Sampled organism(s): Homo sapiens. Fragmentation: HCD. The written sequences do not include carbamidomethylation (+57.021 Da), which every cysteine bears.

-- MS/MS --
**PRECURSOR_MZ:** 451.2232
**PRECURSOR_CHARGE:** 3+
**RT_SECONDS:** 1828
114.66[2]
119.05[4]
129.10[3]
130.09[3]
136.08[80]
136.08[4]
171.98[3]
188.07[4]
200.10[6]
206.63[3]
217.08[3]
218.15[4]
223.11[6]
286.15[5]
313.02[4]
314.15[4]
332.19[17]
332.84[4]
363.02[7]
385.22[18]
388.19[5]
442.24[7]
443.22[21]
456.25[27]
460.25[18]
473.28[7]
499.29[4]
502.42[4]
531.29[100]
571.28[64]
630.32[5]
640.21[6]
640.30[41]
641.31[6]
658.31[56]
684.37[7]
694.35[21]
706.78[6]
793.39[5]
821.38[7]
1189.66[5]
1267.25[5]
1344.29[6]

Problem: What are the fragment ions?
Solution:
y2+: 218.15
y3+: 332.19
y4+: 460.25
y5+: 531.29
y6+: 694.35
b2+: 286.15
b3+: 385.22
b4+: 456.25
b5+: 571.28
b6+: 658.31
b7+: 821.38
y1-H2O+: 129.10
y1-NH3+: 130.09
y4-H2O+: 442.24
y4-NH3+: 443.22
b6-H2O+: 640.30
a6+: 630.32
a7+: 793.39
internal-AQ: 200.10
internal-AQN: 314.15
Y immonium: 136.08

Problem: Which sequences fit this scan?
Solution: REVADSYAQNAK (99%)

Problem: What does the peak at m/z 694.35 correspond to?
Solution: m/z 694.35 is y6+: the last 6 residues (YAQNAK), charge 1+.

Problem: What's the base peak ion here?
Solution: That's y5+ at m/z 531.29, in other words the last 5 residues (AQNAK), charge 1+.